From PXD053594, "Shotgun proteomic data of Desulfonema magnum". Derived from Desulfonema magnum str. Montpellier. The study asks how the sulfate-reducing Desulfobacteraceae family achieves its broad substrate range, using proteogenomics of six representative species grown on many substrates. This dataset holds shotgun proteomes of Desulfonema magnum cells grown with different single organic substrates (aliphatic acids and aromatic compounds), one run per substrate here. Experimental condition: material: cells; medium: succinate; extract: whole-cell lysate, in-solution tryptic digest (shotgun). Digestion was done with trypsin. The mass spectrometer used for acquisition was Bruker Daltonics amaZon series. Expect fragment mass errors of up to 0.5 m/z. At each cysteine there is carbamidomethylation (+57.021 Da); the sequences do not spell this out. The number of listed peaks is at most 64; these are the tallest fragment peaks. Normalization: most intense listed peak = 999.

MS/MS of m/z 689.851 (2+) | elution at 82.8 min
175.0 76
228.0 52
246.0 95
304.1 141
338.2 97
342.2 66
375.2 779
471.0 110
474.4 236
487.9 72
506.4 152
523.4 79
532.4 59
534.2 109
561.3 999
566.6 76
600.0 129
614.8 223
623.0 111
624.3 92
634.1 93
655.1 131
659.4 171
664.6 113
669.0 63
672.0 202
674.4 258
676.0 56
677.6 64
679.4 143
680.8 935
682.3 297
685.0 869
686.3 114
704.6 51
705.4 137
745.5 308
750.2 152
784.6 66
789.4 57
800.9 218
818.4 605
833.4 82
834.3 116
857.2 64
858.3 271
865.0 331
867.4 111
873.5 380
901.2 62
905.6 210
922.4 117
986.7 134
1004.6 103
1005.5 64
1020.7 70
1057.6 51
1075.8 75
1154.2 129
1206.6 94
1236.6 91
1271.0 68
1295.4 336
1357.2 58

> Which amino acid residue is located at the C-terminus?
Arginine, written R.

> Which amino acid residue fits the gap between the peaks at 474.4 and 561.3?
Peak-to-peak difference 86.9; matches serine (S), residue mass 87.0.

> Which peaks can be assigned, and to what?
304.1: y2
342.2: b4-NH3
375.2: y3
474.4: y4
506.4: b5
561.3: y5
674.4: y6
680.8: precursor-H2O^2
705.4: b7
745.5: y7
818.4: b8
873.5: y8
905.6: b9
986.7: b10-H2O
1004.6: b10
1005.5: b10+i
1020.7: y9
1057.6: b11-H2O
1075.8: b11
1236.6: y11

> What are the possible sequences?
AADTFQAISVAER
Confidence: confident
Other contenders: n/a

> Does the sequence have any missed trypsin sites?
Missed sites: 0.

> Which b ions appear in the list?
b5, b7, b8, b9, b10 and b11.

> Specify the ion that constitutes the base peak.
m/z: 561.3 | Ion: y5 | Description: the last 5 residues (SVAER), charge 1+